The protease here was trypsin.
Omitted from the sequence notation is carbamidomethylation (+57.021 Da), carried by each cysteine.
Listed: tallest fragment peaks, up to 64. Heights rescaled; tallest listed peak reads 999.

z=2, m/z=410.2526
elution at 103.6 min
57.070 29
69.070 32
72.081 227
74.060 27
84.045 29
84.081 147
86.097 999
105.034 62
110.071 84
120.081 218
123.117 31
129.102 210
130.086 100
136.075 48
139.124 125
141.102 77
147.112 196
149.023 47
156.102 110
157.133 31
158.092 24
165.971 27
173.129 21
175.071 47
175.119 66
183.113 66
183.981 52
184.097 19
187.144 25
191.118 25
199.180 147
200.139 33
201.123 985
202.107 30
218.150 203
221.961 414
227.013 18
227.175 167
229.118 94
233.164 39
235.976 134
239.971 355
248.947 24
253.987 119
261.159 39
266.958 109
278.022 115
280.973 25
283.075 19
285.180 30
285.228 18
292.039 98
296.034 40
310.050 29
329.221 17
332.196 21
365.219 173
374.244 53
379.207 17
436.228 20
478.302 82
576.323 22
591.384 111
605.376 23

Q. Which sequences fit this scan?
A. DILLFAK, probability 99%

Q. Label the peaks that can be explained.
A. immonium K-NH3 (84.081), immonium L/I (86.097), immonium F (120.081), y1-H2O (129.102), y1-NH3 (130.086), y1 (147.112), internal IL-CO (199.180), y2-H2O (200.139), a2 (201.123), y2 (218.150), internal IL (227.175), b2 (229.118), internal LF-CO (233.164), internal LF (261.159), internal LFA (332.196), y3 (365.219), internal LLF (374.244), y4 (478.302), y5 (591.384)

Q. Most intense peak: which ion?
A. At m/z 86.097 the ion is immonium L/I, which denotes the immonium ion of leucine or isoleucine.

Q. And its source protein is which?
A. Pyruvate kinase (A0A5K4EZZ9), residues 260 to 266.

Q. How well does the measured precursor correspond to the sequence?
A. We calculate m/z 410.2524, so the error is +0.6 ppm.

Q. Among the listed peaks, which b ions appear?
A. b2.